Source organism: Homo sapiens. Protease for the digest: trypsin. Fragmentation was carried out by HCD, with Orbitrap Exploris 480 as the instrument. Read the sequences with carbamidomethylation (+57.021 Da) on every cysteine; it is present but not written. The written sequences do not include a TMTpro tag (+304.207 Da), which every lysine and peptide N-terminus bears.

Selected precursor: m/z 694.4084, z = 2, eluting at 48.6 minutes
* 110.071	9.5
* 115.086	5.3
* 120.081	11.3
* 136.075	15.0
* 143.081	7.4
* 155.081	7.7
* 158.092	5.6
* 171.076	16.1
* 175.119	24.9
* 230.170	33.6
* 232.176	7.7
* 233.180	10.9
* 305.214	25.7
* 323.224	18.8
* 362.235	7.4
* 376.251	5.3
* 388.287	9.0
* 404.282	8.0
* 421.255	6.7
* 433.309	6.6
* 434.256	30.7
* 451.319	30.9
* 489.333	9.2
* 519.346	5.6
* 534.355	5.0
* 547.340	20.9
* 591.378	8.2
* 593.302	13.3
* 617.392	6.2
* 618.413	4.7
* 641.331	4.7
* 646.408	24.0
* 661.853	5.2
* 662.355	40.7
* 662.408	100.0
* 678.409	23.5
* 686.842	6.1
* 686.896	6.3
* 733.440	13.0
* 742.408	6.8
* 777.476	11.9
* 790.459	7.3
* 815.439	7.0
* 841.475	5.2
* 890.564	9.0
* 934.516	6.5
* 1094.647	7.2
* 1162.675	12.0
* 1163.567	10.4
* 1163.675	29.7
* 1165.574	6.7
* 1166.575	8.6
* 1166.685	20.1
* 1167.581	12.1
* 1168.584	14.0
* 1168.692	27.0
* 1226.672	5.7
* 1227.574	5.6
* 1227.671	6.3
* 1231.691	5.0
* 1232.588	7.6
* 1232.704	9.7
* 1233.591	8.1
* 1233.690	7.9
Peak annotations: y(1) +K 451.319, y(4) +SGM[Oxidation] 742.408, y(5) +V 841.475, b(1) +E 434.256, b(2) +I 547.340, b(3) +V 646.408, b(4) +S 733.440, b(5) +G 790.459, y(1)-H2O 433.309, y(2)-CH4SO 534.355, y(3)-CH4SO 591.378, y(4)-CH4SO 678.409, y(5)-CH4SO 777.476, y(6)-CH4SO 890.564, a(2) 519.346, a(3) 618.413, prec-CH4SO^2 662.408, intact tag 305.214
Interpretation: EIVSGM[Oxidation]K
How sure: confident, 99%
Elemental formula: C48[13C]14H108N10[15N]4O18S
Calculated monoisotopic mass: 1386.8038 Da
Mass error: -1.1 ppm
Backbone bonds with an ion: 6 of 6
Protein match: Rho GDP-dissociation inhibitor 1 (ARHGDIA, P52565)
Protein positions: 121-127
Taxon: Homo sapiens